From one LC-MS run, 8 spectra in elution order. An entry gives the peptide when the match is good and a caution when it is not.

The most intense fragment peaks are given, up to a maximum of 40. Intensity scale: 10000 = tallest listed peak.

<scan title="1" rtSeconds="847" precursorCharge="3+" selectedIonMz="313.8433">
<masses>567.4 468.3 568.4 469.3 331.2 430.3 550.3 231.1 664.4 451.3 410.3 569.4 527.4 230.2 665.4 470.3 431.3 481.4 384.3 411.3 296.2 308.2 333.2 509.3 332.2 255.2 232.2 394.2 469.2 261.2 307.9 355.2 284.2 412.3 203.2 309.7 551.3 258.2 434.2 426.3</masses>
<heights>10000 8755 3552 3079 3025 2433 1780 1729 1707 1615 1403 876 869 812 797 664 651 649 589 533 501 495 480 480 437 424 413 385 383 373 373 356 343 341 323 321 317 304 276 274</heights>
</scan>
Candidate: no confident match

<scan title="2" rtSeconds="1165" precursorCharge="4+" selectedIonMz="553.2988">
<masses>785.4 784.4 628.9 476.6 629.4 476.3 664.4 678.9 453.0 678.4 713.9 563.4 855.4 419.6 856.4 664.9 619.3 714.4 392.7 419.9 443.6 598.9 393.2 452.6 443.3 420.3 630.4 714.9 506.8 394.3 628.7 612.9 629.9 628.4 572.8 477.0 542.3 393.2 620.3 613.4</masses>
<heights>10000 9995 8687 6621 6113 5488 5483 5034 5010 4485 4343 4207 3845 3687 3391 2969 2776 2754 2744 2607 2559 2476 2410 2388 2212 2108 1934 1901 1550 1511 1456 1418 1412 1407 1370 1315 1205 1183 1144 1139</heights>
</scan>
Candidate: RIRSKKNEIMVAPDKDYF
Confidence: very likely, 90%
Close rivals: none found
Modified residues: none
Formula: C98H160N28O28S
Share of listed intensity explained: 50%
Organism: Homo sapiens
Ions assigned:
ion	m/z
y13++	785.4
y6+	784.4
b10++	628.9
b12+++	476.6
y11++	664.4
b11+++	453.0
b11++	678.4
b12++	713.9
b9++	563.4
y7+	855.4
y6++	392.7
b8++	506.8

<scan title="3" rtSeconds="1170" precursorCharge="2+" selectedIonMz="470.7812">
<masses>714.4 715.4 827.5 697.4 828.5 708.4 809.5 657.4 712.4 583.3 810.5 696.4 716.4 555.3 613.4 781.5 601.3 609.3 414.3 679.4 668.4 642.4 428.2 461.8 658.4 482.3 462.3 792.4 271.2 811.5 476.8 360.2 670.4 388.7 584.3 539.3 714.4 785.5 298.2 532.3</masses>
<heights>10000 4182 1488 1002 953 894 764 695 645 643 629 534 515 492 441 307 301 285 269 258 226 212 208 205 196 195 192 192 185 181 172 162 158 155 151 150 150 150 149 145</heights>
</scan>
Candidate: RGGPNIITL
Confidence: likely, 80%
Close rivals: none found
Ions assigned:
ion	m/z
b7+	708.4
b8+	809.5
y5-H2O+	555.3
a8+	781.5
parent-H2O++	461.8

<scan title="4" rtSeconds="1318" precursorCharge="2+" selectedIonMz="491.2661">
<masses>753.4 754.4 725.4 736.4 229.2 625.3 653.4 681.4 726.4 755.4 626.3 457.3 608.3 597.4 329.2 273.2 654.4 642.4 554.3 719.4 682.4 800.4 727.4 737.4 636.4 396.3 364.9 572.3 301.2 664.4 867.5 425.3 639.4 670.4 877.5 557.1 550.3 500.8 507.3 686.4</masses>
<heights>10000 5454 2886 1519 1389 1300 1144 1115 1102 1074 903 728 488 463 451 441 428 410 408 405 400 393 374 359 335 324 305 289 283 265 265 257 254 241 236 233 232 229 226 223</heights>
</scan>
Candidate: NWRPAQPL
Confidence: very likely, 90%
Close rivals: none found
Modified residues: none
Formula: C45H68N14O11
Share of listed intensity explained: 74%
Ions assigned:
ion	m/z
b6+	753.4
b6+ 13C	754.4
a6+	725.4
b6-NH3+	736.4
y2+	229.2
b5+	625.3
y6+	681.4
b3+	457.3
b5-NH3+	608.3
a5+	597.4
a2+	273.2
b4+	554.3
y6+ 13C	682.4
b6-NH3+ 13C	737.4
b2+	301.2
y6-NH3+	664.4
y7+	867.5
y5-H2O+	507.3

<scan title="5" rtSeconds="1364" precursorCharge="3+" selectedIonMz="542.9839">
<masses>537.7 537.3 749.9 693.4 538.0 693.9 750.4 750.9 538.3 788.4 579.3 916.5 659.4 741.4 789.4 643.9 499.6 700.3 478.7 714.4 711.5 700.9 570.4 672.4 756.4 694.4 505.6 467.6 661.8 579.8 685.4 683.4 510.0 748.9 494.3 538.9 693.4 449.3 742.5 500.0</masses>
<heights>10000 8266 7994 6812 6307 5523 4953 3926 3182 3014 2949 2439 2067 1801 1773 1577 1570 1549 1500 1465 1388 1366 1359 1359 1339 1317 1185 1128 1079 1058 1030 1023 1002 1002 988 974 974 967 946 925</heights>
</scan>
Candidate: (+42.01)-QGRKKALQIQKTW
Confidence: toss-up, 45%
Close rivals: QGRK(+42.01)KALQIQKTW - long shot, 10%; QGRKK(+42.01)ALQIQKTW - long shot, 10%; REALKLKEGAHYLV - long shot, 10%
Ions assigned for the leading candidate:
ion	m/z
parent-H2O+++	537.3
y7+	916.5
y11++	700.3
b6+	711.5
b11++	661.8
y8++ or b4-H2O+	494.3

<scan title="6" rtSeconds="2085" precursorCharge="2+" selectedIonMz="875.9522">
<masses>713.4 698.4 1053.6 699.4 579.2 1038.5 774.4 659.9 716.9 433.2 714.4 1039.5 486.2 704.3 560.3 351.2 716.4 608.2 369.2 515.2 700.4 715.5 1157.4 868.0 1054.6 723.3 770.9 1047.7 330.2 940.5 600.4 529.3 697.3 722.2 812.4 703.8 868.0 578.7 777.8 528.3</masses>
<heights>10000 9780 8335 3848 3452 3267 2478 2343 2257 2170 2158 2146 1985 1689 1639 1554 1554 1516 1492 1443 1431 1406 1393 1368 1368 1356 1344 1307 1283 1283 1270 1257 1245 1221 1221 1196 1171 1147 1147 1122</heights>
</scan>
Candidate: TSRLAALPENPPAIDW
Confidence: very likely, 90%
Close rivals: none found
Modified residues: none
Formula: C79H123N21O24
Share of listed intensity explained: 58%
Organism: Homo sapiens
Ions assigned:
ion	m/z
b7+	713.4
y6+	698.4
b10+	1053.6
y6+ 13C	699.4
y9+	1038.5
b13++	659.9
y3+	433.2
b7+ 13C	714.4
y9+ 13C	1039.5
y4-H2O+	486.2
b14++	716.4
b10+ 13C	1054.6
b6+	600.4
b5+	529.3
y7+	812.4

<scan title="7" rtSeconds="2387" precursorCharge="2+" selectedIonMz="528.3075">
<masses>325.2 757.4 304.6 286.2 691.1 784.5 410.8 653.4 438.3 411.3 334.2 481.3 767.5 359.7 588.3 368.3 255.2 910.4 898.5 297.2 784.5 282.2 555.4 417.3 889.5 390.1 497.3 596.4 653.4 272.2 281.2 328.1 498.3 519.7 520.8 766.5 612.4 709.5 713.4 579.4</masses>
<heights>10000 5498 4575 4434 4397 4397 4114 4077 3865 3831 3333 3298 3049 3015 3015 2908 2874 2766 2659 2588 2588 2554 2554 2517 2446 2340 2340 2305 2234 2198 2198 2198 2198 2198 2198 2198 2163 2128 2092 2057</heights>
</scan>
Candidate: not identified

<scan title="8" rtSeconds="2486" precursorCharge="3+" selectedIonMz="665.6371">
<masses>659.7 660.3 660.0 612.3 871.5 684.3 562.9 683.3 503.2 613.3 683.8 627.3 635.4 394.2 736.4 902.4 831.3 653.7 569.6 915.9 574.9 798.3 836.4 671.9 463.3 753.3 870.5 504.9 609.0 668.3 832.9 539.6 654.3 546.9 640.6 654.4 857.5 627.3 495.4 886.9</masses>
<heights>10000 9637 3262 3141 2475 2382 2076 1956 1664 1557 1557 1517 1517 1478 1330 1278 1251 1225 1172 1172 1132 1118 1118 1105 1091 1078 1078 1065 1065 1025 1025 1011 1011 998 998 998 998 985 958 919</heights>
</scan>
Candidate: no reliable match

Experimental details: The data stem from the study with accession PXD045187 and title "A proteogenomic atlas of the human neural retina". Species sampled: Homo sapiens. Experimental condition: material: neural retina; clinical group: healthy (no visual impairment). Proteolysis: chymotrypsin. Source instrument: timsTOF Pro 2. Fragments were measured at unit resolution, so match them within 0.5 m/z.